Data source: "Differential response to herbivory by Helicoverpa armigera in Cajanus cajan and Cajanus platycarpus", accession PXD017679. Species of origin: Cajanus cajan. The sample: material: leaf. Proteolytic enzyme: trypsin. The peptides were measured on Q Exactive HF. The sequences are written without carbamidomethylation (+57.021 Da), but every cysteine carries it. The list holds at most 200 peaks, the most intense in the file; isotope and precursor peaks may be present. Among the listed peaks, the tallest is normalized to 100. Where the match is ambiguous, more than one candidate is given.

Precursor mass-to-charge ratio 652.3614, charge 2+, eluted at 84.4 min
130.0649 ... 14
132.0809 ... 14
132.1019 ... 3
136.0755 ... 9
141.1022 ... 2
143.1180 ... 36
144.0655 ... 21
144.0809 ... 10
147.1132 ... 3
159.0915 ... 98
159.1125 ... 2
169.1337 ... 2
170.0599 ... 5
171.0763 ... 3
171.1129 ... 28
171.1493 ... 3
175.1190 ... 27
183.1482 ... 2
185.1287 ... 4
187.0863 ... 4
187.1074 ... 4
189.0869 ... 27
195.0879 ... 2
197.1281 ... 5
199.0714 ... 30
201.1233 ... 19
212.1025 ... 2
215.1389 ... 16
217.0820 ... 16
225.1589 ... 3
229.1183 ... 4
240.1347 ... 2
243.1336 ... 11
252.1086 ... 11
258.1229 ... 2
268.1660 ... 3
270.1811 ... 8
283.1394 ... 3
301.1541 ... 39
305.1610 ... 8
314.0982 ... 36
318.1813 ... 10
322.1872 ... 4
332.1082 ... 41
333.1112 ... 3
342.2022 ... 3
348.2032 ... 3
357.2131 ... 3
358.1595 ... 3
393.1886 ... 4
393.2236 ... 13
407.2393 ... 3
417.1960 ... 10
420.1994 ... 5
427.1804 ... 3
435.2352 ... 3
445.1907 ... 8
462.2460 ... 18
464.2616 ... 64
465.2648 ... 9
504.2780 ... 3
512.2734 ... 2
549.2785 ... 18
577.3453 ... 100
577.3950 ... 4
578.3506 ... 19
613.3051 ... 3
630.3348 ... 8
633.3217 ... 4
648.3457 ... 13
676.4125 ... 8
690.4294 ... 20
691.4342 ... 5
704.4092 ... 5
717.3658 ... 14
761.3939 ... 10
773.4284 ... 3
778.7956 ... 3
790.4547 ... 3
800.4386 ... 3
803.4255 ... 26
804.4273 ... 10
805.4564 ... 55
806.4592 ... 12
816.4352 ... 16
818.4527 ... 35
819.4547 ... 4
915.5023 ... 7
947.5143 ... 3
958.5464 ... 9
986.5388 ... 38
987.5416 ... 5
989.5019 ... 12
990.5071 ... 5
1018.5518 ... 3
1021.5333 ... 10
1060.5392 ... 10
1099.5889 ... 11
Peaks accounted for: W immonium (159.0915), b(10) (986.5388), a(2) (143.1180), b(8) (818.4527), b(2) (171.1129), int(PLHN) (462.2460), y(2) (318.1813), a(10) (958.5464), int(PLHNPA) (630.3348), b(3) (270.1811), a(7) (676.4125), b(9) (915.5023), b(10)+i (987.5416), b(7) (704.4092), int(HNPA) (420.1994), b(8)+i (819.4547), int(PLH) (348.2032), b(4) (357.2131), b(8)-H2O (800.4386), y(1) (132.1019), y(8) (947.5143), a(8) (790.4547), int(NPA) (283.1394), int(SPLH) (435.2352)
Proposed peptide: AVVSPLHNPAWL
Confidence: 99%
Elemental formula: C62H94N16O15 | Monoisotopic mass: 1302.7085 Da | Backbone bonds with an ion: 8 of 11 | Source protein: aldehyde dehydrogenase (NAD(+)) (KK1_002531, A0A151SN82)